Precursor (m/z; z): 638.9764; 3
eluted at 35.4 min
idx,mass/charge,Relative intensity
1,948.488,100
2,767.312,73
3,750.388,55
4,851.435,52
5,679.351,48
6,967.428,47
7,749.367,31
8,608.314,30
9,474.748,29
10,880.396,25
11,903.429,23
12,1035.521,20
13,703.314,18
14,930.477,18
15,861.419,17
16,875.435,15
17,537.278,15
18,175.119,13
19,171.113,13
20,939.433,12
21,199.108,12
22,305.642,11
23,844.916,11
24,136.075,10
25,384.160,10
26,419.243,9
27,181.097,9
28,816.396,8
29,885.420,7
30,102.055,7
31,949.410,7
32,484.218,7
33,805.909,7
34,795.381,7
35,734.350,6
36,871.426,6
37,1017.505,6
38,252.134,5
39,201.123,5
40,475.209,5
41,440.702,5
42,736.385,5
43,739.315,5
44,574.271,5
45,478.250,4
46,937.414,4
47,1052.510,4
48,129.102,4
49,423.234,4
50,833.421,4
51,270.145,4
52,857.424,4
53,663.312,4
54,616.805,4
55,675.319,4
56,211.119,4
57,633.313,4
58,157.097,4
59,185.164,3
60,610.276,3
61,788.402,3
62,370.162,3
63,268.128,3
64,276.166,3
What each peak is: 175.119 (y(1)), 276.166 (y(2)), 423.234 (y(3)), 537.278 (y(4)), 608.314 (y(5)), 679.351 (y(6)), 750.388 (y(7)), 851.435 (y(8)), 948.488 (y(9)), 474.748 (y(9)(2+)), 1035.521 (y(10)), 749.367 (y(14)(2+)), 475.209 (b(4)), 767.312 (b(6)), 384.160 (b(6)(2+)), 880.396 (b(7)), 440.702 (b(7)(2+)), 967.428 (b(8)), 484.218 (b(8)(2+)), 833.421 (y(8)-18), 930.477 (y(9)-18), 1017.505 (y(10)-18), 875.435 (y(16)-18(2+)), 574.271 (b(5)-64), 703.314 (b(6)-64), 816.396 (b(7)-64), 903.429 (b(8)-64), 949.410 (b(8)-18), 610.276 (b(11)-17(2+)), 739.315 (a(6)), 939.433 (a(8)), 171.113 (PT-28 internal), 181.097 (PT-18 internal), 199.108 (PT internal), 201.123 (LS internal), 252.134 (PTA-18 internal), 270.145 (PTA internal), 102.055 (Imm-E), 136.075 (Imm-Y)
Proposed sequence: M[Oxidation]RNGYELSPTAAANFTR
Assignment confidence: firm
Close rivals: none in contention
Theoretical neutral mass: 1913.9054 Da
Mass error: +1.0 ppm
Explained intensity: 84%
Backbone bonds with an ion: 13 of 16
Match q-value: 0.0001
Source protein: Proteasome subunit beta type-2 (PSMB2, P49721)
Protein positions: 69-85
Organism: Homo sapiens
Neutral mass: 1913.907 Da
Residues the ladder does not order: M1-N3, Y5-E6

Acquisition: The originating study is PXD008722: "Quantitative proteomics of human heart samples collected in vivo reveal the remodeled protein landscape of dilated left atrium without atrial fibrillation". The sample was obtained from Homo sapiens. Experimental condition: material: right atrium biopsy; clinical group: mitral valve regurgitation; fraction: 10. Proteins were subjected to digestion with trypsin. Instrument: Q Exactive, HCD.